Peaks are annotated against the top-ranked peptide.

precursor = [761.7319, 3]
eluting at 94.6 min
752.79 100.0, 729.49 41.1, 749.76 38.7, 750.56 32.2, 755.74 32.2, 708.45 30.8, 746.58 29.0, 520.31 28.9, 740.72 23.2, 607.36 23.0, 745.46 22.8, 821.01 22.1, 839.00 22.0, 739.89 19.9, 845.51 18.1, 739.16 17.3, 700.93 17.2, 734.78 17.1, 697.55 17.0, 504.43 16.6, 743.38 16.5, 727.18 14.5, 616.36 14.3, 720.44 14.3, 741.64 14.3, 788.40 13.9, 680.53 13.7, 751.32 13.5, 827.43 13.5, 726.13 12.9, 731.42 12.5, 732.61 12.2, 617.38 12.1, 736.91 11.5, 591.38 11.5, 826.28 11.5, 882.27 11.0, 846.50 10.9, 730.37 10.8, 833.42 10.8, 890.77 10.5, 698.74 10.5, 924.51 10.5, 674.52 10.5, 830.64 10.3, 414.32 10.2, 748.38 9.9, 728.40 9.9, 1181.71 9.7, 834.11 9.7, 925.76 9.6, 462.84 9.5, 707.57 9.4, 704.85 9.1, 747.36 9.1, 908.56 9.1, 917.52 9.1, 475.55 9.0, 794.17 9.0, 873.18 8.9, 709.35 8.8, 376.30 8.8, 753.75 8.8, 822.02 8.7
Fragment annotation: 376.30 (y1+); 520.31 (y3+); 607.36 (y4+); 708.45 (y5+); 845.51 (y6+); 616.36 (y10++); 680.53 (y11++); 924.51 (b6+); 1181.71 (b8+); 591.38 (b8++); 788.40 (b12++); 839.00 (b13++); 827.43 (y6-H2O+); 755.74 (precursor-H2O+++); 709.35 (y5+ iso1)
Call: (+229.16)-FTNANFQEVSAHTSSGK(+229.16), 99%
Molecular formula: C94[13C]8H157N25[15N]2O32; Monoisotopic mass: 2282.1697 Da; Mass error: +1.8 ppm; Explained intensity: 25%; Backbone bonds with an ion: 8 of 16; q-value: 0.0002; From protein: Protein AF-10 (MLLT10, P55197); Location: 289-305; Taxon: Homo sapiens; Observed mass: 2282.174 Da

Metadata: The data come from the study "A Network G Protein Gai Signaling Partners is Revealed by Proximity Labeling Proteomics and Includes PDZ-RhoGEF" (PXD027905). The analysed material came from Homo sapiens. The study used BioID2 proximity labeling in intact cells to find proteins that selectively interact with the GTP-bound (active) form of Gαi1. Biotinylated proteins from cells expressing BioID2-tagged Gαi1 constructs, including a constitutively active mutant, were compared by TMT 10-plex quantitative proteomics. All conditions are multiplexed in one pooled, fractionated sample. The proteins had been digested by trypsin. Precursors were fragmented using CID; instrument: Orbitrap Fusion. The fragment scans are low resolution (about ±0.5 m/z).